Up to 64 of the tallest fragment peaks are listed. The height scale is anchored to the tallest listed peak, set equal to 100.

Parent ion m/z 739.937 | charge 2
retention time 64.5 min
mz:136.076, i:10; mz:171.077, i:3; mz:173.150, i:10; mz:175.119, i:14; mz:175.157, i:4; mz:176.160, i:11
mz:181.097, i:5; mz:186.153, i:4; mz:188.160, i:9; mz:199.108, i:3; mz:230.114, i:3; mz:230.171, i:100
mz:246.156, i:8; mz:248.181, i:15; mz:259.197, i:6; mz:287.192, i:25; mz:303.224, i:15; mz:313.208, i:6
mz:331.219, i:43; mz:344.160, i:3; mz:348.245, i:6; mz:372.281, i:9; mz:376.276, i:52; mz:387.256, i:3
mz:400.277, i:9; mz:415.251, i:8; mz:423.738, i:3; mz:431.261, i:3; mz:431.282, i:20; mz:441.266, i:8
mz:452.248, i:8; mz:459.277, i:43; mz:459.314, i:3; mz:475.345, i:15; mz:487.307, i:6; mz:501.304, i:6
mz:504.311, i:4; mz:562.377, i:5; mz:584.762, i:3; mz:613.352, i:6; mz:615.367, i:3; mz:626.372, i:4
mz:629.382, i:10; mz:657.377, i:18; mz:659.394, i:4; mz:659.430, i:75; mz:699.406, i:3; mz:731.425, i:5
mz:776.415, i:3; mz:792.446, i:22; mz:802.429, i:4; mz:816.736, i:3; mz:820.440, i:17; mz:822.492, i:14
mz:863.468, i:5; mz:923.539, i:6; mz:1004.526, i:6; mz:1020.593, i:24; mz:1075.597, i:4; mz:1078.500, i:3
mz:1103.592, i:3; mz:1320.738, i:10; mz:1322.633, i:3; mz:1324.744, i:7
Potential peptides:
- [TMT6plex]-TQPTYPSVK[TMT6plex] (99%)
Elemental formula: C62[13C]8H113N13[15N]2O19
Backbone bonds with an ion: 8 of 8
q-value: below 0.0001
Protein: NF-kappa-B-repressing factor (Nkrf, Q8BY02)
Location: 412-420
Precursor neutral mass: 1477.859 Da
Stretches of unproven order: none
Fragment annotation: 136.076 = imm Y, 181.097 = internal PT-H2O, 199.108 = internal PT, 230.171 = whole tag, 303.224 = a1, 331.219 = b1, 376.276 = y1, 431.282 = a2, 441.266 = b2-H2O, 459.277 = b2, 475.345 = y2, 562.377 = y3, 629.382 = a4, 657.377 = b4, 659.430 = y4, 731.425 = precursor-NH3++, 792.446 = a5, 802.429 = b5-H2O, 820.440 = b5, 822.492 = y5, 923.539 = y6, 1004.526 = b7, 1020.593 = y7, 1075.597 = a8, 1103.592 = b8

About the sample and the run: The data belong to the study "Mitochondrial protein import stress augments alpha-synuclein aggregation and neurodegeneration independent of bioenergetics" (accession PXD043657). Species sampled: Mus musculus. Digestion of the proteins employed trypsin. Recorded on Orbitrap Fusion Lumos.